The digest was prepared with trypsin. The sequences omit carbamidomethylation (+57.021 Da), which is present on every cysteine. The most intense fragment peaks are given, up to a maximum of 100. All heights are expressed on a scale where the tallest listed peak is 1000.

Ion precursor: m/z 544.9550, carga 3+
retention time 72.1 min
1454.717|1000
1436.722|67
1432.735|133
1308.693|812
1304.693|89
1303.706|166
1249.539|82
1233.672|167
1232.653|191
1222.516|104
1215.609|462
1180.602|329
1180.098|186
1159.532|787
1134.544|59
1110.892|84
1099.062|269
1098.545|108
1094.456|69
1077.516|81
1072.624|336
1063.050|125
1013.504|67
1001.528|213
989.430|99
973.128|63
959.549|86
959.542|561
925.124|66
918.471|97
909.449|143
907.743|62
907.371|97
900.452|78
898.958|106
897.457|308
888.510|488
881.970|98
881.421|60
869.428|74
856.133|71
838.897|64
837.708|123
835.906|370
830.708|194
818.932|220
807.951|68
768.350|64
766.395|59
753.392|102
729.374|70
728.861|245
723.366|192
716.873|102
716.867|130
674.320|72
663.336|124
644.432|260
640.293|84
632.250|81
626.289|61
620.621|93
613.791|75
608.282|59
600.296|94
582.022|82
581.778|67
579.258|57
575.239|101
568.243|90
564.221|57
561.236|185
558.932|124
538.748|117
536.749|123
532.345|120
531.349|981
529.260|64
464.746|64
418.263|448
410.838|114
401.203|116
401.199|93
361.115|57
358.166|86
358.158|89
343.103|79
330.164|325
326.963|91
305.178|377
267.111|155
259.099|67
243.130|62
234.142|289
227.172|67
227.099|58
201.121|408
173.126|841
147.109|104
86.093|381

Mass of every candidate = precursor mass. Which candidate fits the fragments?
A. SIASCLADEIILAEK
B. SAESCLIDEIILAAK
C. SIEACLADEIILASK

SIEACLADEIILASK (C).

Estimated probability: 99%
Labelled peaks:
531.349	y5
173.126	a2
959.542	y9
888.510	y8
1215.609	b11
418.263	y4
201.121	b2
305.178	y3
1072.624	y10
330.164	b3
234.142	y2
644.432	y6
1232.653	y11
561.236	b5
1303.706	y12
1432.735	y13
401.203	b4
716.873	y13^2
989.430	b9
358.158	int. DEI
674.320	b6
361.115	int. EAC